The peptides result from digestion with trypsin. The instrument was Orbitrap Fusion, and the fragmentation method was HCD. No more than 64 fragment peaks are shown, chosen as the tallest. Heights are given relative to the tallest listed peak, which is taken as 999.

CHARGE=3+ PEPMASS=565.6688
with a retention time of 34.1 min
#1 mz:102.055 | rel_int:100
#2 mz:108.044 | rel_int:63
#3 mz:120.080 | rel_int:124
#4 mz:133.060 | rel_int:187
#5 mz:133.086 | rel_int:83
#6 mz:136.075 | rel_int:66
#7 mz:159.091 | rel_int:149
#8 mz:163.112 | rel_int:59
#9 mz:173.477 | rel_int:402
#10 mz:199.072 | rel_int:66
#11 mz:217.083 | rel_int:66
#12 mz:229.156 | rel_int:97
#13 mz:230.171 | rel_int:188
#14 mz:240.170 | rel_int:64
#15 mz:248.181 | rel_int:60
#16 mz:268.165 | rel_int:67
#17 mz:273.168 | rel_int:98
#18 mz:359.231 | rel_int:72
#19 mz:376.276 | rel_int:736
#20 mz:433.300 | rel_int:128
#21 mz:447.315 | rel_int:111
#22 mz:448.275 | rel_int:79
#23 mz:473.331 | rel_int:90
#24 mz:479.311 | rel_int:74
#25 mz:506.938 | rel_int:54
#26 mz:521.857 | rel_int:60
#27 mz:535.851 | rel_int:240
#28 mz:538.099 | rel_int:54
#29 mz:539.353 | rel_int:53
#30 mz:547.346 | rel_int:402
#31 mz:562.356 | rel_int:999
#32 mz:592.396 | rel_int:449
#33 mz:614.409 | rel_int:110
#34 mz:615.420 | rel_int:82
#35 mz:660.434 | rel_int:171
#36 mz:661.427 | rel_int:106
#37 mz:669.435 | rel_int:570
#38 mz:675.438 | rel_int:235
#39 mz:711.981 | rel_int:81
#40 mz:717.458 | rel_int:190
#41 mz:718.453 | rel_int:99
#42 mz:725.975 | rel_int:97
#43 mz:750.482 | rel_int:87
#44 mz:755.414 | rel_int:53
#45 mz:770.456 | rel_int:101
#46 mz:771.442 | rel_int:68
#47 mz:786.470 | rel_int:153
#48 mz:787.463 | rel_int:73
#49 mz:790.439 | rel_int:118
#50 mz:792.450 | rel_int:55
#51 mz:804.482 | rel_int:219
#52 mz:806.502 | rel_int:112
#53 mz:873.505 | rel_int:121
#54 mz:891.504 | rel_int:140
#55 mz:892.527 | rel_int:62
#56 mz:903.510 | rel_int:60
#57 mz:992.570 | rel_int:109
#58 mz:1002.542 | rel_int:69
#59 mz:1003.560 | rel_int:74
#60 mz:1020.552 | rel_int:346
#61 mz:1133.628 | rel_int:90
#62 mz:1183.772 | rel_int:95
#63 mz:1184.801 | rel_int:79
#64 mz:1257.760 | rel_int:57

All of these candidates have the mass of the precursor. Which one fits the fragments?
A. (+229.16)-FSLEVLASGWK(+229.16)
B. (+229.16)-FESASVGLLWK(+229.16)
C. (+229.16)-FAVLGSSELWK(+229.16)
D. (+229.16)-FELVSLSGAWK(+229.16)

Option: C; peptide: (+229.16)-FAVLGSSELWK(+229.16). Matched b and y ions stand at 3 for A, 5 for B, 11 for C and 3 for D.

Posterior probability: 99%
Identified fragments:
376.276 y1 +K(+229.16)
562.356 y2 +W
675.438 y3 +L
448.275 b2 +(+229.16)-FA
547.346 b3 +V
660.434 b4 +L
717.458 b5 +G
804.482 b6 +S
891.504 b7 +S
1020.552 b8 +E
1133.628 b9 +L
273.168 y2-NH3++
787.463 y4-NH3
786.470 b6-H2O
873.505 b7-H2O
1002.542 b8-H2O
199.072 SE-H2O internal
217.083 SE internal
102.055 immonium E
120.080 immonium F
159.091 immonium W
230.171 whole tag